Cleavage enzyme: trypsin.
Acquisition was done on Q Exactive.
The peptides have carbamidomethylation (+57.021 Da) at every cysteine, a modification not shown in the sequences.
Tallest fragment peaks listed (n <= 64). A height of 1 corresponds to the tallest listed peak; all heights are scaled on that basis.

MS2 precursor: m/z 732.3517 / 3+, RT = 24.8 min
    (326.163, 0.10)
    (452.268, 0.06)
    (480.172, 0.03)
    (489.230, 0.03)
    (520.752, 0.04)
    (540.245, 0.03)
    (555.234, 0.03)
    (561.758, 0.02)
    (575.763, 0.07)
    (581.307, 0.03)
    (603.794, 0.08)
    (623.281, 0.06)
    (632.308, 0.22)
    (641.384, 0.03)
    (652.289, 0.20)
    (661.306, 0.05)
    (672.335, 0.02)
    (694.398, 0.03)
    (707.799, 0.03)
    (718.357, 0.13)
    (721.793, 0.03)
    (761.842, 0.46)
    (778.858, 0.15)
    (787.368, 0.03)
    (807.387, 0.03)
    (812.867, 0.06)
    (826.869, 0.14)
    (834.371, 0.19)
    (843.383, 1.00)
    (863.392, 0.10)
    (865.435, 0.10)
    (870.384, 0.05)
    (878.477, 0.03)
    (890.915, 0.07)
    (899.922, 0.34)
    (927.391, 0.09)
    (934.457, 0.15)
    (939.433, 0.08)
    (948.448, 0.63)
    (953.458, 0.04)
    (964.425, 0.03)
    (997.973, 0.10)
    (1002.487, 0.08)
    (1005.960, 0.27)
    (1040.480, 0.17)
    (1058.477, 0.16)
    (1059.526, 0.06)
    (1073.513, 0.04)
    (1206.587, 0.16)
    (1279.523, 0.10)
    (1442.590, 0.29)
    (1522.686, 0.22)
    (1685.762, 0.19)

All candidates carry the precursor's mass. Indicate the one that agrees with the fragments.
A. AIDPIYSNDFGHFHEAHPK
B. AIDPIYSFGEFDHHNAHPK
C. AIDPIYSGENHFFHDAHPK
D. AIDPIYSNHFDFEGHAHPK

Best fit: A
Matching b and y ions: 16 for A, 8 for B, 8 for C and 9 for D.

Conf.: firm, 99%
Ions assigned: 843.383 -> y14 2+, 948.448 -> y16 2+, 761.842 -> y13 2+, 899.922 -> y15 2+, 1005.960 -> y17 2+, 1522.686 -> y13, 652.289 -> y11-H2O 2+, 834.371 -> y14-H2O 2+, 1685.762 -> y14, 1206.587 -> y10, 718.357 -> y6, 865.435 -> y7, 863.392 -> b15-H2O 2+, 939.433 -> y16-H2O 2+, 1002.487 -> y8, 603.794 -> y10 2+, 890.915 -> y15-H2O 2+, 452.268 -> y4, 1059.526 -> y9, 661.306 -> y11 2+, 581.307 -> y5, 480.172 -> internal YSND, 489.230 -> internal FGHF